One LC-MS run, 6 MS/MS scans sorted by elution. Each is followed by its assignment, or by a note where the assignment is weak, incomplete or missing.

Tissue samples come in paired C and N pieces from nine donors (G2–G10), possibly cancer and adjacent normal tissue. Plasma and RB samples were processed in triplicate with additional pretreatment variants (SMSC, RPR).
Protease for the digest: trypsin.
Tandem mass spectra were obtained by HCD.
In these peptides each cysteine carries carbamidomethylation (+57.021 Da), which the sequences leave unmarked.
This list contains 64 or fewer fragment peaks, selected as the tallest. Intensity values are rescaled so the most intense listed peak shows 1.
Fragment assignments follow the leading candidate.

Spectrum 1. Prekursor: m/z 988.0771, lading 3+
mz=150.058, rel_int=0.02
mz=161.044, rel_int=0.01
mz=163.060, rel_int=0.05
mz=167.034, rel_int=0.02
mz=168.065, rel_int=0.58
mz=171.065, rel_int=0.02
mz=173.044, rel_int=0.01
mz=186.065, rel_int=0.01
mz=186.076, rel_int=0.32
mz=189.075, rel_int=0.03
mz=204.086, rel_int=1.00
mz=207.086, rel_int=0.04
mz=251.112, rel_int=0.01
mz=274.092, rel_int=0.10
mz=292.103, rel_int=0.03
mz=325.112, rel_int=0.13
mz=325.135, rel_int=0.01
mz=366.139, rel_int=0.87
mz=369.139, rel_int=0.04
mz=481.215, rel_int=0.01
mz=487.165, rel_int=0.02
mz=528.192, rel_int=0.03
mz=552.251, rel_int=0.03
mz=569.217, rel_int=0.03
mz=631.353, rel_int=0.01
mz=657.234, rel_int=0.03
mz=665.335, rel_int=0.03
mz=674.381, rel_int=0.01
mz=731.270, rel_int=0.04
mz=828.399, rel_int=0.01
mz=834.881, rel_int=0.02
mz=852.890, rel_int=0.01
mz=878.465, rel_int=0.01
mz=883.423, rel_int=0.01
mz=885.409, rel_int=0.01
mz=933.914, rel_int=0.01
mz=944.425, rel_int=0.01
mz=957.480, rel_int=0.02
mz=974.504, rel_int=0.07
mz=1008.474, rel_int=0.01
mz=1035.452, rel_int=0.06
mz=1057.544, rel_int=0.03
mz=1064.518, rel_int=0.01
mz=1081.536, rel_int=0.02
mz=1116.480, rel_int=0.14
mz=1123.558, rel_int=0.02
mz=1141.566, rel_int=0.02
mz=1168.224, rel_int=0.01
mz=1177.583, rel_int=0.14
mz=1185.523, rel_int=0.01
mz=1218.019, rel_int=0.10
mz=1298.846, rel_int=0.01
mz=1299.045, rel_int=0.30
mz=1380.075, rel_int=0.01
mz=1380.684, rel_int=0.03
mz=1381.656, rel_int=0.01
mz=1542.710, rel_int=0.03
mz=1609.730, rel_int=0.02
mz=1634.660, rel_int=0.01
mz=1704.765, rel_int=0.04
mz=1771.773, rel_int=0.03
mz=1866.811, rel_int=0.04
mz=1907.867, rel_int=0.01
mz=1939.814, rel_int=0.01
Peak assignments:
631.353,y5
481.215,b4
552.251,b5 +A
665.335,b6 +I
828.399,b7 +Y
168.065,ox HexNAc-2H2O
186.076,ox HexNAc-H2O
204.086,ox HexNAc
366.139,ox HexHexNAc
528.192,ox Hex2HexNAc
852.890,Y4(2+)
933.914,Y5(2+)
974.504,Y0
1177.583,Y1
1542.710,Y3
1704.765,Y4
1866.811,Y5
Top hit: NQTHAIYK with an N-glycan of about 1988 Da, composition not settled
Estimated confidence: fairly confident, 90%
Competing matches: n/a

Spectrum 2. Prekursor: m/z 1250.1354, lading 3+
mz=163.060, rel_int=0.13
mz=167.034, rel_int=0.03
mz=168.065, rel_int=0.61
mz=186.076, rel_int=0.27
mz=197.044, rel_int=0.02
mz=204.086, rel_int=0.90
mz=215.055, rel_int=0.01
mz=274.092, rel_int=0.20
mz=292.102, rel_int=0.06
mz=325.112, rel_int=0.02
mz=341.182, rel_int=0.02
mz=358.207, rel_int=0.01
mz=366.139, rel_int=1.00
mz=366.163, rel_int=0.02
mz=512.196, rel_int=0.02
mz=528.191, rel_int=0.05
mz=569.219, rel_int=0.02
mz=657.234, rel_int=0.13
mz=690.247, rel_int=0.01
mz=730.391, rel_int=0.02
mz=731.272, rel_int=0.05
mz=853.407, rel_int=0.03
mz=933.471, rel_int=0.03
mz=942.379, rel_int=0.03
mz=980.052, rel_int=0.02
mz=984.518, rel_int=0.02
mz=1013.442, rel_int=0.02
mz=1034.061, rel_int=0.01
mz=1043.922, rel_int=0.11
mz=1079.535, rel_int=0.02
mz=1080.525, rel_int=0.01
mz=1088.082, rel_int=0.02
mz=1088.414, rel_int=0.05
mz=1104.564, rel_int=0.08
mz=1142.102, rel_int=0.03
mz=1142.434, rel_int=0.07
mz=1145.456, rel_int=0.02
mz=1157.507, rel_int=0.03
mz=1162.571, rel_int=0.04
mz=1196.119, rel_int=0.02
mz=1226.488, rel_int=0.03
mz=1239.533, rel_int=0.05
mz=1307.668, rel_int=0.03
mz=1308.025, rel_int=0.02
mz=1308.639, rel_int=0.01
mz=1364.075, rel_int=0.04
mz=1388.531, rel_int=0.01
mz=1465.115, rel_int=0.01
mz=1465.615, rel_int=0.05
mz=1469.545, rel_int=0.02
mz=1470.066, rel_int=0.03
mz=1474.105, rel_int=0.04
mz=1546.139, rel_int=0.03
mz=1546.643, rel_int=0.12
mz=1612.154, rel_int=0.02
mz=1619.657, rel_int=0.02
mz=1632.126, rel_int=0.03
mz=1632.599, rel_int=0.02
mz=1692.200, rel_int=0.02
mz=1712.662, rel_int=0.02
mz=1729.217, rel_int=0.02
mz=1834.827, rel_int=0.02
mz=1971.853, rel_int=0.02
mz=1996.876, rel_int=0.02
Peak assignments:
853.407,y7
1013.442,y8 +C
1239.533,y10 +PE
1712.662,y14-NH3
168.065,ox HexNAc-2H2O
186.076,ox HexNAc-H2O
204.086,ox HexNAc
366.139,ox HexHexNAc
528.191,ox Hex2HexNAc
942.379,Y0(2+)
1043.922,Y1(2+)
1145.456,Y2(2+)
1226.488,Y3(2+)
1388.531,Y5(2+)
Top hit: GPNCSEPECPGNCHLR, glycosylated (about 1865 Da of glycan, composition uncertain)
Estimated confidence: fairly confident, 90%
Competing matches: n/a

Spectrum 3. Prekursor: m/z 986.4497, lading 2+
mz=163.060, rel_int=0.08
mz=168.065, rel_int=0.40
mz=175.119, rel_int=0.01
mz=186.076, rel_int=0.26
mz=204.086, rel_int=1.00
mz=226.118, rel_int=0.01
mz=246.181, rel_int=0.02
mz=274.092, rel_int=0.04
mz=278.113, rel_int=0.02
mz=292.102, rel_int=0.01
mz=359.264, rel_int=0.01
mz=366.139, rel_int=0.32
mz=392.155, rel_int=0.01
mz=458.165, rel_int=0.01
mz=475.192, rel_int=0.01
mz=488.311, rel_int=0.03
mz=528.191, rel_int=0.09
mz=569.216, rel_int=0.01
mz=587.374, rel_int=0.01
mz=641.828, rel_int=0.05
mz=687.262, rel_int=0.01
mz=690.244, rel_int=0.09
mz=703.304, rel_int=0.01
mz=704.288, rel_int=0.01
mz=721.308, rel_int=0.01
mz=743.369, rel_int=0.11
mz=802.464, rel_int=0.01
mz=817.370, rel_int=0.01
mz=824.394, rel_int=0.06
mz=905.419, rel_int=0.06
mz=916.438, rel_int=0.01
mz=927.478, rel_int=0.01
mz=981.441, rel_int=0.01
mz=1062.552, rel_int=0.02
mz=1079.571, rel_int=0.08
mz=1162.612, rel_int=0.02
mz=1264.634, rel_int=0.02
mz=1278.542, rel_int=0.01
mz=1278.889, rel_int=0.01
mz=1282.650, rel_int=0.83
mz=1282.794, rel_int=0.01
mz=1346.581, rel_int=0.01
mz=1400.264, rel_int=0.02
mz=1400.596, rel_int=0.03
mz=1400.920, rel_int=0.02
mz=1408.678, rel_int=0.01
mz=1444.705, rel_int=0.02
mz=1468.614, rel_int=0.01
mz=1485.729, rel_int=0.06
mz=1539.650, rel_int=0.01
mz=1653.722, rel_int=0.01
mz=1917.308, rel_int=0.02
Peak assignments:
246.181,y2 +VK
359.264,y3 +I
488.311,y4 +E
587.374,y5 +V
802.464,y7 +NT
278.113,b2 +YN
392.155,b3 +N
721.308,b6 +TVE
475.192,b4-H2O
703.304,b6-H2O
704.288,b6-NH3
817.370,b7-NH3
916.438,b8-NH3
168.065,ox HexNAc-2H2O
186.076,ox HexNAc-H2O
204.086,ox HexNAc
366.139,ox HexHexNAc
528.191,ox Hex2HexNAc
641.828,Y1(2+)
743.369,Y2(2+)
824.394,Y3(2+)
905.419,Y4(2+)
1079.571,Y0
1282.650,Y1
1485.729,Y2
Top hit: YNNTVEIVK with an N-glycan of about 892 Da, composition not settled
Estimated confidence: fairly confident, 90%
Competing matches: n/a

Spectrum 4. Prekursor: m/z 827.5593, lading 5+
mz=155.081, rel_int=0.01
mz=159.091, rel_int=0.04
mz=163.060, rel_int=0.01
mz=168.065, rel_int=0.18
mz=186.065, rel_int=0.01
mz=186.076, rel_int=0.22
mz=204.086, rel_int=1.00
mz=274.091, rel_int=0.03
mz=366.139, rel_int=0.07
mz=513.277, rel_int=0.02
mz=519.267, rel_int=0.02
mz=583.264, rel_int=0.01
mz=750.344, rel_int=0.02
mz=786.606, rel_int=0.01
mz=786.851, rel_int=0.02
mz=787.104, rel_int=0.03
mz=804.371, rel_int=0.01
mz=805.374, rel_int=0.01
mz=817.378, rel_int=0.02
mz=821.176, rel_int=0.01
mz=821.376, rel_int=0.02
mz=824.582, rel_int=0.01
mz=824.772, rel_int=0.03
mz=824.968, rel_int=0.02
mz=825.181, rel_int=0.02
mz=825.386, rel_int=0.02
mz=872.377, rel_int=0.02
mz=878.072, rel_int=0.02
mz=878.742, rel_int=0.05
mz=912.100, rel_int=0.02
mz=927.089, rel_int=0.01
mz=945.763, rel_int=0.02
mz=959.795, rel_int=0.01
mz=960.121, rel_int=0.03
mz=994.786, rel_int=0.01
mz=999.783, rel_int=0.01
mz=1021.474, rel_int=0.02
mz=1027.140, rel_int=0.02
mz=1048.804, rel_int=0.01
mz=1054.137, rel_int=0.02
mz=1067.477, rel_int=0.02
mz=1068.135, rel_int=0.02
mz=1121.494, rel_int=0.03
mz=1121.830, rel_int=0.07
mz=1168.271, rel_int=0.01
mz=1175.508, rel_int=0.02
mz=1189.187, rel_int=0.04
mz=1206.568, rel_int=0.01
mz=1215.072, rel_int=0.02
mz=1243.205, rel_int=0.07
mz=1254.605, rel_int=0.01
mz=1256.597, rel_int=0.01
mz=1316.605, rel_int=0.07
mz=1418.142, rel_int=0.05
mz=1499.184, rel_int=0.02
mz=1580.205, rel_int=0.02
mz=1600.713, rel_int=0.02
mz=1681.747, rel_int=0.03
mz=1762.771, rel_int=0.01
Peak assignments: none
Top hit: unknown

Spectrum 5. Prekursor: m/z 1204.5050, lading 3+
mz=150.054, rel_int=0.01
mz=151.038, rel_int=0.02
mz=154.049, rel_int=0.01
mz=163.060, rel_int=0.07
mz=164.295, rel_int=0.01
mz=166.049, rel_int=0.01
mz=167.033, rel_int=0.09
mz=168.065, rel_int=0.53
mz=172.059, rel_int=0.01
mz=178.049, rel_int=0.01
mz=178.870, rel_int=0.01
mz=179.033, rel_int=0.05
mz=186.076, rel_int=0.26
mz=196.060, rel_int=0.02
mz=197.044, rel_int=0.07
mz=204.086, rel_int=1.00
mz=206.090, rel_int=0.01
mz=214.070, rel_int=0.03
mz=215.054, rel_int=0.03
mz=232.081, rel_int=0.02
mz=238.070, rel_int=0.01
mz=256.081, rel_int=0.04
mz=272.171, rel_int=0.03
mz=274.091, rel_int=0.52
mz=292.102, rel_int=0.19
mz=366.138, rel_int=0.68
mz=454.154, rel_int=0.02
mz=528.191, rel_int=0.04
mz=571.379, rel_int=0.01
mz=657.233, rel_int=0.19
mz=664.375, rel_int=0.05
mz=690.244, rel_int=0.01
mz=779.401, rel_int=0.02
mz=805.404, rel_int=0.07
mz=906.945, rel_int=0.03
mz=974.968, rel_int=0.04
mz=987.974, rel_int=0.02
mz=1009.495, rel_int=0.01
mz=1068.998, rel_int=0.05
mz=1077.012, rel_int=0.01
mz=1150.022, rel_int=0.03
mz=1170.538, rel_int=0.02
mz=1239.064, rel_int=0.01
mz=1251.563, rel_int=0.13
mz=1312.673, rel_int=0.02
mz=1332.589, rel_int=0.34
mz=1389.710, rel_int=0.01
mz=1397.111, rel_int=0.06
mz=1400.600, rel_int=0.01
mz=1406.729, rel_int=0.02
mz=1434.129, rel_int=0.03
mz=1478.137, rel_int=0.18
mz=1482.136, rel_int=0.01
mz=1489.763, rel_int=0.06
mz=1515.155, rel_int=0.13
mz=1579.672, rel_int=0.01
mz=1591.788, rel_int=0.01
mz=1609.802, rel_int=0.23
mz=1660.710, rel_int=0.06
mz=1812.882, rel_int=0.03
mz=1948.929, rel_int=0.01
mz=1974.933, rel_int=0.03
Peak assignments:
272.171,y2 +PR
664.375,y5 +TYK
779.401,y6 +D
1009.495,y8 +TE
168.065,ox HexNAc-2H2O
186.076,ox HexNAc-H2O
204.086,ox HexNAc
274.091,ox NeuAc-H2O
292.102,ox NeuAc
366.138,ox HexHexNAc
528.191,ox Hex2HexNAc
657.233,ox HexHexNAcNeuAc
805.404,Y1(2+)
906.945,Y2(2+)
987.974,Y3(2+)
1068.998,Y4(2+)
1150.022,Y5(2+)
1406.729,Y0
1609.802,Y1
1812.882,Y2
1974.933,Y3
Top hit: GLN[+2204.7724]LTEDTYKPR
Estimated confidence: fairly confident, 90%
Competing matches: n/a
Mass error: +0.2 ppm

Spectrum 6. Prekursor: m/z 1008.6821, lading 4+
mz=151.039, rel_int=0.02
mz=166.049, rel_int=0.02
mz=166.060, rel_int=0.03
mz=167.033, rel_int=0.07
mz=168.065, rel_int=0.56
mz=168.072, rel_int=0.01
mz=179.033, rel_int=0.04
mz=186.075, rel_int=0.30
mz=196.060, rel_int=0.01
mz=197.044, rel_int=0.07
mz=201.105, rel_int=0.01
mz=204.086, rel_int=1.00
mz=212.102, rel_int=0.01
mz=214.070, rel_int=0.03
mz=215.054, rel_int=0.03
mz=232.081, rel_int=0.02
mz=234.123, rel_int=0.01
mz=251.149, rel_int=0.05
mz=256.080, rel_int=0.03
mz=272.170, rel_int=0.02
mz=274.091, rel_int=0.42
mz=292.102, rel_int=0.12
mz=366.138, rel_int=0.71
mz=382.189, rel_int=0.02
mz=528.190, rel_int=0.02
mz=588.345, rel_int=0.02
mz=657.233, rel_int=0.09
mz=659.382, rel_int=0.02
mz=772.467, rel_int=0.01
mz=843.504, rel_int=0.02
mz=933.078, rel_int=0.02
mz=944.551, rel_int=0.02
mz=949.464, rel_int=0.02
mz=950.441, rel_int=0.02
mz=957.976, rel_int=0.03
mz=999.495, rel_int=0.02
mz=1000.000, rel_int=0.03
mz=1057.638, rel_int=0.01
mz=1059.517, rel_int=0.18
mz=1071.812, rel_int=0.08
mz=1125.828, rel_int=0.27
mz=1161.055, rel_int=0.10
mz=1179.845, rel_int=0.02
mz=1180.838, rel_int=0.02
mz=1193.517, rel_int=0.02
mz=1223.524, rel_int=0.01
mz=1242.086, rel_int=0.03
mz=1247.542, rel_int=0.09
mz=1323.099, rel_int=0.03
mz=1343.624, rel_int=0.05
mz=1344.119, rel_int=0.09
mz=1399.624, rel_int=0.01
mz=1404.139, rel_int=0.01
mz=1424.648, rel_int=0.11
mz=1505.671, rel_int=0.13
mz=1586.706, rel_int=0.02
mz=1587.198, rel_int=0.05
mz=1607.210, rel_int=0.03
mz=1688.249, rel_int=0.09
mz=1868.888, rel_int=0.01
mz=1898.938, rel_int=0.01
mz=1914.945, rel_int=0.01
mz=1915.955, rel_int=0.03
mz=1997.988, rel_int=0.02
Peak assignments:
272.170,y2 +PR
588.345,y5 +TSK
659.382,y6 +A
772.467,y7 +L
843.504,y8 +A
944.551,y9 +T
1057.638,y10 +L
251.149,b2 +IH
382.189,b3 +M
168.065,ox HexNAc-2H2O
186.075,ox HexNAc-H2O
204.086,ox HexNAc
274.091,ox NeuAc-H2O
292.102,ox NeuAc
366.138,ox HexHexNAc
528.190,ox Hex2HexNAc
657.233,ox HexHexNAcNeuAc
957.976,Y0(2+)
1059.517,Y1(2+)
1161.055,Y2(2+)
1242.086,Y3(2+)
1323.099,Y4(2+)
1404.139,Y5(2+)
1914.945,Y0
1915.955,Y0 iso1
Top hit: IHMDCSN[+2116.7564]LTALATSKPR
Estimated confidence: fairly confident, 90%
Competing matches: n/a
Mass error: -0.6 ppm